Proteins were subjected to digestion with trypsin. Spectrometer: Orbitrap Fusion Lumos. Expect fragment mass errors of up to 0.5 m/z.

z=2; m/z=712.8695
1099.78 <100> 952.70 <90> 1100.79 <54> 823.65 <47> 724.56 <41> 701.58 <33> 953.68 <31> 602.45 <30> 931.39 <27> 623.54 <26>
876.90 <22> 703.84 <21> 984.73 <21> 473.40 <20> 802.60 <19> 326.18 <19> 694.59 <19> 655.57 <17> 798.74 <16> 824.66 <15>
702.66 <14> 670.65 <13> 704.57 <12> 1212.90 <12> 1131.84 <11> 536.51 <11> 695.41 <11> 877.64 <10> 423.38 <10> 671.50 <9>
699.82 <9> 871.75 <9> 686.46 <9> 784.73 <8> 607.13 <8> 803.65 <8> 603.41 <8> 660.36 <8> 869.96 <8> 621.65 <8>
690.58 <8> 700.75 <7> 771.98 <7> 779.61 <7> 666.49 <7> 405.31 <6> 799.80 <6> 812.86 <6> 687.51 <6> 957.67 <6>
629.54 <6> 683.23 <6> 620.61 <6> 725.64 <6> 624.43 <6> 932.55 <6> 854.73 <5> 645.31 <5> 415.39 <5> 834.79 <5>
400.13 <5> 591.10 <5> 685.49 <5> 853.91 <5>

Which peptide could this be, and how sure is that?
DPIFEVTSIEFK (prob. 99%)

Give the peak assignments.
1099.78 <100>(y9) 952.70 <90>(y8) 1100.79 <54>(y9+i) 823.65 <47>(y7) 724.56 <41>(y6) 701.58 <33>(b6) 953.68 <31>(y8+i) 602.45 <30>(b5) 931.39 <27>(?) 623.54 <26>(y5)
876.90 <22>(?) 703.84 <21>(?) 984.73 <21>(b9-H2O) 473.40 <20>(b4) 802.60 <19>(b7) 326.18 <19>(?) 694.59 <19>(?) 655.57 <17>(y11²⁺) 798.74 <16>(?) 824.66 <15>(y7+i)
702.66 <14>(b6+i) 670.65 <13>(?) 704.57 <12>(?) 1212.90 <12>(y10) 1131.84 <11>(b10) 536.51 <11>(y4) 695.41 <11>(?) 877.64 <10>(?) 423.38 <10>(y3) 671.50 <9>(?)
699.82 <9>(?) 871.75 <9>(?) 686.46 <9>(?) 784.73 <8>(?) 607.13 <8>(y10²⁺) 803.65 <8>(b7+i) 603.41 <8>(b5+i) 660.36 <8>(?) 869.96 <8>(?) 621.65 <8>(?)
690.58 <8>(?) 700.75 <7>(?) 771.98 <7>(?) 779.61 <7>(?) 666.49 <7>(?) 405.31 <6>(y3-H2O) 799.80 <6>(?) 812.86 <6>(?) 687.51 <6>(?) 957.67 <6>(?)
629.54 <6>(?) 683.23 <6>(?) 620.61 <6>(?) 725.64 <6>(y6+i) 624.43 <6>(y5+i) 932.55 <6>(?) 854.73 <5>(?) 645.31 <5>(?) 415.39 <5>(?) 834.79 <5>(?)
400.13 <5>(?) 591.10 <5>(?) 685.49 <5>(?) 853.91 <5>(?)

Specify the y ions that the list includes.
y3, y4, y5, y6, y7, y8, y9, y10 and y11.

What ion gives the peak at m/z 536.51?
Ion: y4. m/z: 536.51. Corresponds to the last 4 residues (IEFK), charge 1+.

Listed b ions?
b4, b5, b6, b7 and b10.

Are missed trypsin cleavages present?
None were missed.